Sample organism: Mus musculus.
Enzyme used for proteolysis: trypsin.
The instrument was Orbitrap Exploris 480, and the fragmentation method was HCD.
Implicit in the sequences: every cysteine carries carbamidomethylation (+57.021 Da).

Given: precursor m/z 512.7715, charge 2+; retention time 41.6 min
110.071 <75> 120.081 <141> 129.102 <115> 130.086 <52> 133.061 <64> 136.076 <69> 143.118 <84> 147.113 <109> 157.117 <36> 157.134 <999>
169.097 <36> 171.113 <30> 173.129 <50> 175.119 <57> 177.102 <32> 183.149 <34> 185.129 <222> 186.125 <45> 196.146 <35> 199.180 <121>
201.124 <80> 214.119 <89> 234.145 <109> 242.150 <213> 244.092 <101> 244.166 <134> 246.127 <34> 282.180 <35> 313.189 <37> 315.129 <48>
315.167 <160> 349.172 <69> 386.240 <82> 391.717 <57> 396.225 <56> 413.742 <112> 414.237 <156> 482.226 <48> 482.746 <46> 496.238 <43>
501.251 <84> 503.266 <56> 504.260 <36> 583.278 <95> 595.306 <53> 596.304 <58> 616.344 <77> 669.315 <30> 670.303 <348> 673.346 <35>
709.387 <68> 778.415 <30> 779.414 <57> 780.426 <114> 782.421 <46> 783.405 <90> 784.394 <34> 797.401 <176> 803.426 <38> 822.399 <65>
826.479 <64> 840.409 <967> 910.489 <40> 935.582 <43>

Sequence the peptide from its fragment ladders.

Precursor m/z = 512.7715, charge = 2+, neutral mass = 1023.528 Da.

For the y series, read from the C-terminus and start from water plus a proton (19.018):
y1 147.113: +128.095 = K
y2 234.145: +87.032 = S
y3 349.172: +115.027 = D
y4 496.238: +147.066 = F
y5 583.278: +87.040 = S
y6 670.303: +87.025 = S
y8 840.409: +170.106 = a gap, perhaps A + V, or G + L/I
From the last y ion to the whole peptide (MH+): 184.13 = a gap, perhaps A + L/I

Stepping through the b ions from the N-terminus, beginning from a proton (1.007):
b2 185.129: +184.122 = a gap, perhaps A + L/I
b3 242.150: +57.021 = G

From b 242.150, y 670.303 and the neutral mass: 113.09 = L/I

What the steps support is (184.122 Da)GLSSFDSK; they leave the rest open. I and L are not distinguished.

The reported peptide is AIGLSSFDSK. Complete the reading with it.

- AI: calculated 184.121, observed 184.122
Its calculated mass is 1023.524 Da, and the precursor gives 1023.528.

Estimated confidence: very high, 99%
Fragment assignments:
ion	m/z
y1	147.113
y2	234.145
y3	349.172
y4	496.238
y5	583.278
y6	670.303
y8	840.409
b2	185.129
b3	242.150
y1-H2O	129.102
y1-NH3	130.086
y8-H2O	822.399
a2	157.134
parent-NH3 2+	504.260
internal IG-CO	143.118
internal IG	171.113
internal LS-CO	173.129
internal LS	201.124
F immonium	120.081